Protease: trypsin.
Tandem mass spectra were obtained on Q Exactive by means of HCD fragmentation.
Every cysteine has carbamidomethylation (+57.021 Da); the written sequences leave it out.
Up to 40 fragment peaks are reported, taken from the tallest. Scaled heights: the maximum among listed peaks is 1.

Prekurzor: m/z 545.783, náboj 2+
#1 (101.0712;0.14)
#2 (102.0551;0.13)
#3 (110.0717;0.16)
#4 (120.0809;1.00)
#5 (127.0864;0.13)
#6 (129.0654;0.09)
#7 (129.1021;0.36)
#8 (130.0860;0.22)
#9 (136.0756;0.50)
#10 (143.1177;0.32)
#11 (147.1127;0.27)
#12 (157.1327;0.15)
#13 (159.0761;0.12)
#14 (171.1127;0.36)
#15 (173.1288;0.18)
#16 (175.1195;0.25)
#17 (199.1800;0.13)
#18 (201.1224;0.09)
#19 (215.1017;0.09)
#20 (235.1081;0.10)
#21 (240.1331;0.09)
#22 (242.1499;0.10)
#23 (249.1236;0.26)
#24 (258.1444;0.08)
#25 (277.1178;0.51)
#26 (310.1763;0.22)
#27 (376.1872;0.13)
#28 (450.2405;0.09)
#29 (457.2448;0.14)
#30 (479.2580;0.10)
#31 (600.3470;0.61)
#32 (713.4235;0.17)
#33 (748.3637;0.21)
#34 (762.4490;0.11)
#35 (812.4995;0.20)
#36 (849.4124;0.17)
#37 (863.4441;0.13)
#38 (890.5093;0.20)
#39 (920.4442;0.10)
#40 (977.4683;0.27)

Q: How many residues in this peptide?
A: Length: 10 residues.

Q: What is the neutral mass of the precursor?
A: Evaluating 2 × (m/z − 1.00728) gives 1089.551 Da.

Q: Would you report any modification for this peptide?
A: None to report.

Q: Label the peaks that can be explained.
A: 101.0712 -> int. GA-CO; 120.0809 -> imm. F; 129.0654 -> int. GA; 129.1021 -> y1-H2O; 130.0860 -> y1-NH3; 136.0756 -> imm. Y; 143.1177 -> a2; 147.1127 -> y1; 159.0761 -> int. TG; 171.1127 -> b2; 235.1081 -> int. SF; 242.1499 -> b3; 310.1763 -> y2; 457.2448 -> y3; 748.3637 -> y6; 849.4124 -> y7; 920.4442 -> y8; 977.4683 -> y9

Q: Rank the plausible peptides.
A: LGATGSFFYK
Estimated confidence: 99%
Other possibilities: none

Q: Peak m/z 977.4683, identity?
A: m/z 977.4683 is due to y9, that is, the last 9 residues (GATGSFFYK), charge 1+.

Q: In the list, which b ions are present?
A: b2 and b3.

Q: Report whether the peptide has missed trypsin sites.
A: There are none.